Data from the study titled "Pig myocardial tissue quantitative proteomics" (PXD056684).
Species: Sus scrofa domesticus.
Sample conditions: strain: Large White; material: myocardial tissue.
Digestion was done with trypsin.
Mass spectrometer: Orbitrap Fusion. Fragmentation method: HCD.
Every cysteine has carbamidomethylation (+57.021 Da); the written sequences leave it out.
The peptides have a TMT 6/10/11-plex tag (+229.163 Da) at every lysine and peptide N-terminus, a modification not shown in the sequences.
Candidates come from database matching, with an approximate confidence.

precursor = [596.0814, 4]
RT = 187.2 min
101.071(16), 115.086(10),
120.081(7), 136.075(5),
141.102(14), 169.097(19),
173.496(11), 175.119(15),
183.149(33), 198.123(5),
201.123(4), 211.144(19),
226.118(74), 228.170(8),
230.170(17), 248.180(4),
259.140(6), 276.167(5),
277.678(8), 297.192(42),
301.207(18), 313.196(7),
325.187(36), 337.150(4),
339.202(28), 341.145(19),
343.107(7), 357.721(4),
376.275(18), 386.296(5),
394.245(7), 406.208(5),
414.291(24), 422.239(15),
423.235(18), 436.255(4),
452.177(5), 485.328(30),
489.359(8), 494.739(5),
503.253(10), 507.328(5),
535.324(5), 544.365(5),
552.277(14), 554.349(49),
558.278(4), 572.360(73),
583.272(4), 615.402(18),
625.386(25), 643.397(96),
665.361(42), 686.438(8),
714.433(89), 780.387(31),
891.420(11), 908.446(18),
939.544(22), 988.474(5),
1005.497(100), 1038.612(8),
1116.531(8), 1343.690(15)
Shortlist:
1. ALASAAPAGVPLQPQDLEFTR, 0.99
Calculated monoisotopic mass: 2380.2953 Da
Explained intensity: 88%
Explained peaks:
| m/z | ion |
|---|---|
| 1005.50 | y8 |
| 643.40 | b5 |
| 714.43 | b6 |
| 226.12 | internal QP |
| 572.36 | b4 |
| 554.35 | b4-H2O |
| 665.36 | y5 |
| 325.19 | internal PAGV |
| 183.15 | internal PL-CO |
| 780.39 | y6 |
| 485.33 | b3 |
| 339.20 | internal PLQ |
| 625.39 | b5-H2O |
| 414.29 | b2 |
| 939.54 | b9 |
| 211.14 | internal PL |
| 341.15 | internal PQD |
| 169.10 | internal AP |
| 908.45 | y7 |
| 301.21 | b1 |
| 615.40 | a5 |
| 423.24 | y3 |
| 230.17 | cleaved tag |
| 101.07 | imm(Q) |
| 422.24 | internal PAGVP |
| 175.12 | y1 |
| 1343.69 | y11 |
| 552.28 | y4 |
| 141.10 | internal AP-CO |
| 891.42 | y7-NH3 |
| 503.25 | y8++ |
| 686.44 | a6 |
| 1116.53 | y9-NH3 |
| 1038.61 | b10 |
| 120.08 | imm(F) |
| 259.14 | y2-NH3 |
| 535.32 | internal PAGVPL |
| 544.37 | a4 |
| 386.30 | a2 |
| 198.12 | internal QP-CO |
| 276.17 | y2 |
| 988.47 | y8-NH3 |
| 494.74 | y8-NH3++ |
| 406.21 | y3-NH3 |
| 436.26 | internal PLQP |
| 583.27 | internal PQDLE |
| 558.28 | y9-H2O++ |